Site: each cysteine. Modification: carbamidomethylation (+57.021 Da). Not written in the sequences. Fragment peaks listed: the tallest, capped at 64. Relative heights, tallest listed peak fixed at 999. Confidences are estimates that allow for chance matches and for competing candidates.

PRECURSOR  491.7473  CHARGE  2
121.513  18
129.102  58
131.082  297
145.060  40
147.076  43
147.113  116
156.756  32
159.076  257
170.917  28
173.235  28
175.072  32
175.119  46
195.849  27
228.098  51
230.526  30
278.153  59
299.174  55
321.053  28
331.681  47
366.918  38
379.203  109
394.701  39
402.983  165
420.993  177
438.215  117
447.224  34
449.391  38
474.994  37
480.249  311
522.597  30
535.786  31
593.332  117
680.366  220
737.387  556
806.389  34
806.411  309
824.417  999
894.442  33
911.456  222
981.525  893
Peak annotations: y1 +K 147.113; y2 +M 278.153; y3 +T 379.203; y4 +T 480.249; y5 +I 593.332; y6 +S 680.366; y7 +G 737.387; y8 +S 824.417; y9 +S 911.456; b2 +AS 159.076; y1-H2O 129.102; y6-H2O^2 331.681; y8-H2O 806.411; y9-H2O^2 447.224; b3-H2O 228.098; a2 131.082; internal SG 145.060; internal SS-CO 147.076; internal SS 175.072
Hits:
1) ASSGSITTMK (prob. 99%)
Modifications: none | Chemical formula: C39H71N11O16S | Error: -0.1 ppm | Matched intensity: 67% | Bond coverage: 9 of 9 | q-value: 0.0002 | Protein match: Protein I'm not dead yet (LOC113503186, A0A7E5WL18) | Protein positions: 318-327 | Species: Trichoplusia ni | Measured neutral mass: 981.480 Da

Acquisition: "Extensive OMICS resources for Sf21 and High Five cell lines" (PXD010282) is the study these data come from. The study's record names Spodoptera frugiperda and Trichoplusia ni. Experimental condition: strain: High Five; material: cells; extract: tryptic peptides, high pH reversed-phase prefractionated; method: MaxQuant Andromeda peak list, HCD FTMS. The protease here was trypsin. Fragment m/z values are singly charged equivalents where a charge could be assigned, and as recorded otherwise.